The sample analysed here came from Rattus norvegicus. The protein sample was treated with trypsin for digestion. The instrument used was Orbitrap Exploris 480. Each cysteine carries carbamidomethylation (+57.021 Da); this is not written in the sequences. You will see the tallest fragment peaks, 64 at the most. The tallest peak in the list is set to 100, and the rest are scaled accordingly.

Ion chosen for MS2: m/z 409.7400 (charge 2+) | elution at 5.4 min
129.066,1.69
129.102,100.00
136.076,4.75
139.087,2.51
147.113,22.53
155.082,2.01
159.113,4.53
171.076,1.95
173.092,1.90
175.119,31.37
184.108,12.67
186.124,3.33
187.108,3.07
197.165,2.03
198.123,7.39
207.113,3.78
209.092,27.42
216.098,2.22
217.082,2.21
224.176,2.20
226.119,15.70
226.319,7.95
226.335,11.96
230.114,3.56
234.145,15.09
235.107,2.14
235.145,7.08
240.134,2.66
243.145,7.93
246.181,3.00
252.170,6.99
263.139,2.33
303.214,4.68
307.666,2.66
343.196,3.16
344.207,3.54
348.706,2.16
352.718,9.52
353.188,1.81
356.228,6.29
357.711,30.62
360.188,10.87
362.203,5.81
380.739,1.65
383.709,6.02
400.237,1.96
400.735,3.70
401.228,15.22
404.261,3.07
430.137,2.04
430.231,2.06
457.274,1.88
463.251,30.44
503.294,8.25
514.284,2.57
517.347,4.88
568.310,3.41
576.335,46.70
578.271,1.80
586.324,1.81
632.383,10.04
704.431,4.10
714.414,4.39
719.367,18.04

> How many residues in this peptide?
Residues: 7.

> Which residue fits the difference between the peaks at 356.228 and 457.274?
Between the peaks lies a gap of 101.046, matching threonine (T), for which the residue mass is 101.048.

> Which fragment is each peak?
- 147.113: y1
- 234.145: y2
- 362.203: y3
- 463.251: y4
- 576.335: y5
- 704.431: y6
- 352.718: y6^2
- 243.145: b2
- 356.228: b3
- 457.274: b4
- 129.102: y1-H2O
- 344.207: y6-NH3^2
- 226.119: b2-NH3
- 568.310: b5-NH3
- 400.735: precursor-H2O^2
- 401.228: precursor-NH3^2
- 343.196: int. LTQ
- 430.231: int. LTQS

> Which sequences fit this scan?
NKLTQSK (98%)

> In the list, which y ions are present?
y1, y2, y3, y4, y5 and y6.

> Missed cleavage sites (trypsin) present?
1 (after K2).